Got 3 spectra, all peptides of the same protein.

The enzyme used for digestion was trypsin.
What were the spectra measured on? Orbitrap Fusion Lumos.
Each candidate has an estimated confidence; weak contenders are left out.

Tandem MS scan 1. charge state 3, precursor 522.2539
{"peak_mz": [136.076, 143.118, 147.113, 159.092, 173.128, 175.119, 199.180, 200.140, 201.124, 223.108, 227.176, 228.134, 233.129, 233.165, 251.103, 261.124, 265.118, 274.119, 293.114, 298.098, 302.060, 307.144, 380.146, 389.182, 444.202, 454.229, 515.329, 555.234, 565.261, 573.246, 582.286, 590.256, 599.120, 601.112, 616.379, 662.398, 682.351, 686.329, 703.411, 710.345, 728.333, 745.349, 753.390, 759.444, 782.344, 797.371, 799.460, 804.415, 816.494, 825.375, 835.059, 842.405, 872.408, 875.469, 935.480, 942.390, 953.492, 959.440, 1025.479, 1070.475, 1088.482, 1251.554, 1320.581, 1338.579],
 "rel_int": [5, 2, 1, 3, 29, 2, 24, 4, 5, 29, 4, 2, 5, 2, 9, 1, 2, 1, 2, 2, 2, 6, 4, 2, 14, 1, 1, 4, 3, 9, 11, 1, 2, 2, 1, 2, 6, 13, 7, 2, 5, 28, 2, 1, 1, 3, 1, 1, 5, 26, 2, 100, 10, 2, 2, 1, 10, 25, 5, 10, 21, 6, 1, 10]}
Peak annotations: 136.08 -> imm. Y; 147.11 -> y1; 159.09 -> imm. W; 199.18 -> a2; 227.18 -> b2; 307.14 -> y2; 380.15 -> internal SYE; 444.20 -> y3; 555.23 -> y4-H2O; 573.25 -> y4; 686.33 -> y5; 872.41 -> y6; 959.44 -> y7; 1070.48 -> y8-H2O; 1088.48 -> y8; 1251.55 -> y9; 1338.58 -> y10
Best hit: LISYESWLEHC(cam)K, 99%

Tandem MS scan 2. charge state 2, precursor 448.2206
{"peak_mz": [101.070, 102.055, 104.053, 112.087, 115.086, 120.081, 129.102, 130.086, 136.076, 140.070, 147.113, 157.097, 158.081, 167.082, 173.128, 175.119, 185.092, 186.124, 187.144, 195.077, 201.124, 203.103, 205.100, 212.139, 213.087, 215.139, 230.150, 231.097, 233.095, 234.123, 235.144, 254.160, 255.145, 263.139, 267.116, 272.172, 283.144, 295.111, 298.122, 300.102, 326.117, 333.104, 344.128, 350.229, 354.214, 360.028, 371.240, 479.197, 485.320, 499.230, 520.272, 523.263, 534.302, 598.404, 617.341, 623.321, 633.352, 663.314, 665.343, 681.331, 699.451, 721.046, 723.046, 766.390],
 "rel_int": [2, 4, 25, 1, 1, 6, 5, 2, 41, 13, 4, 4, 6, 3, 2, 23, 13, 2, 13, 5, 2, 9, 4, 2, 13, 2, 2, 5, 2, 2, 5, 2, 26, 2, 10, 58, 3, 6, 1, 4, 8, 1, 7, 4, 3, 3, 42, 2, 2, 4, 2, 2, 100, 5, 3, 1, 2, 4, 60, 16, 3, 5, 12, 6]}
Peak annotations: 102.06 -> a1; 104.05 -> imm. M; 112.09 -> imm. R-NH3; 136.08 -> imm. Y; 175.12 -> y1; 203.10 -> a2; 205.10 -> internal TM-CO; 213.09 -> b2-H2O; 231.10 -> b2; 233.10 -> internal TM; 235.14 -> internal YV-CO; 254.16 -> y2-H2O; 255.15 -> y2-NH3; 263.14 -> internal YV; 267.12 -> internal MY-CO; 272.17 -> y2; 295.11 -> internal MY; 344.13 -> b3-H2O; 354.21 -> y3-NH3; 371.24 -> y3; 534.30 -> y4; 665.34 -> y5; 766.39 -> y6
Best hit: ETMYVPR, 99%

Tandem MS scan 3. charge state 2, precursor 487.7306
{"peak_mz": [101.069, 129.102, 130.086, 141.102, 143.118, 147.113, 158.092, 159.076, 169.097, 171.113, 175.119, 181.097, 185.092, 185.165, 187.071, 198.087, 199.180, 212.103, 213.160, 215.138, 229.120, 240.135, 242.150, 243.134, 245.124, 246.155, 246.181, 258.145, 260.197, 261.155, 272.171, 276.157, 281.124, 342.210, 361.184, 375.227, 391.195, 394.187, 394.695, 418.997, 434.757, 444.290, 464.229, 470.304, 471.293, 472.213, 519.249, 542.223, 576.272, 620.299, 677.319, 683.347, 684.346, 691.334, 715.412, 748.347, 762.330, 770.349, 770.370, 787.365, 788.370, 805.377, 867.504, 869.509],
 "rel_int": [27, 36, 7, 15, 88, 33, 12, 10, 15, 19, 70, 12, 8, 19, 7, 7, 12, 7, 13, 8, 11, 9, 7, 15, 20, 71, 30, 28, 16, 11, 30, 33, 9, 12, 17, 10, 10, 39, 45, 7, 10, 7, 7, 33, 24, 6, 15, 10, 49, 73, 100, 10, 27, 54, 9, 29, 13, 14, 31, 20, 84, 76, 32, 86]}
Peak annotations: 101.07 -> imm. Q; 158.09 -> y1-NH3; 159.08 -> a2; 175.12 -> y1; 187.07 -> b2; 391.20 -> y3; 394.70 -> y7 2+; 519.25 -> y4; 620.30 -> y5; 691.33 -> y6; 770.37 -> y7-H2O
Best hit: ADPATQTDR, 99%

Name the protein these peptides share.
Tektin (g.25433, A0A1B6GWJ6, Cuerna arida).

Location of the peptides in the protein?
LISYESWLEHCK (214-225), ETMYVPR (243-249), ADPATQTDR (405-413).

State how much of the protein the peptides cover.
Of 427 residues, they cover 28 (7%).